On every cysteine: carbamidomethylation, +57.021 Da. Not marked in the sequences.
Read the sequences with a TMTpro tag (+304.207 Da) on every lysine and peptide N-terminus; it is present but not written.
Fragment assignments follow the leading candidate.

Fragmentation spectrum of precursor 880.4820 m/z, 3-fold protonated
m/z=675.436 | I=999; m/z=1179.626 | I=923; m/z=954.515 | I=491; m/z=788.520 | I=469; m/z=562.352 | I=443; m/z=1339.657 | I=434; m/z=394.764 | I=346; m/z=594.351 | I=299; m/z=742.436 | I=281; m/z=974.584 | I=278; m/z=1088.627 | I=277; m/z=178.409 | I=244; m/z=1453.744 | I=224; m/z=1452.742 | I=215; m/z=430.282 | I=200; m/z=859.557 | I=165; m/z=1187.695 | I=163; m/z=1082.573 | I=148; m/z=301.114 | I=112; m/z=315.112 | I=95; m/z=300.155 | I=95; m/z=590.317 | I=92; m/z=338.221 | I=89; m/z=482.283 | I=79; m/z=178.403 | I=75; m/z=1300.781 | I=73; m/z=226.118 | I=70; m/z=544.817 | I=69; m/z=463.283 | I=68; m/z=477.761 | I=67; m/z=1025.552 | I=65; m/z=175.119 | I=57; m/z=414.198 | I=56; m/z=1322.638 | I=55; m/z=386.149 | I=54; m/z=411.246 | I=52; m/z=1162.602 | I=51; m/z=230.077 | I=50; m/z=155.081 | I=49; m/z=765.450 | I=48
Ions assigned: 155.081 (int PG), 175.119 (y1), 226.118 (int PGA), 230.077 (int DN), 300.155 (int LAD), 301.114 (int ADN), 315.112 (int CPG), 386.149 (int CPGA), 411.246 (y3), 414.198 (int LADN), 463.283 (b2), 477.761 (y8^2), 482.283 (y4), 562.352 (b3), 590.317 (y11^2), 675.436 (b4), 742.436 (y6), 788.520 (b5), 859.557 (b6), 954.515 (y8), 974.584 (b7), 1025.552 (y9), 1082.573 (y10), 1088.627 (b8), 1162.602 (y11-NH3), 1179.626 (y11), 1187.695 (b9), 1300.781 (b10), 1322.638 (y12-NH3), 1339.657 (y12), 1452.742 (y13), 1453.744 (y13 13C)
Candidate: GTVLLADNVICPGAPDFLAHVR (0.99)
Monoisotopic mass: 2638.4226 Da
Error: +0.6 ppm
Matched intensity: 83%
Backbone bonds with an ion: 17 of 21
Order taken from the database: G1-T2, P15-D16, F17-L18, H20-V21

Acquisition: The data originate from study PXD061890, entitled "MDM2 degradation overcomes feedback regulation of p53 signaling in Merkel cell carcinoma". organism=Homo sapiens. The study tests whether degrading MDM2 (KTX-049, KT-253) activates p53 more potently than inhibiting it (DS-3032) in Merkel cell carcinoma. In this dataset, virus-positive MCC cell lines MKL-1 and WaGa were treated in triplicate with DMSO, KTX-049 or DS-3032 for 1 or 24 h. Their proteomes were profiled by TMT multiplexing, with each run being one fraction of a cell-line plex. Cleaved with trypsin. How were the spectra acquired? On Orbitrap Fusion Lumos, using HCD.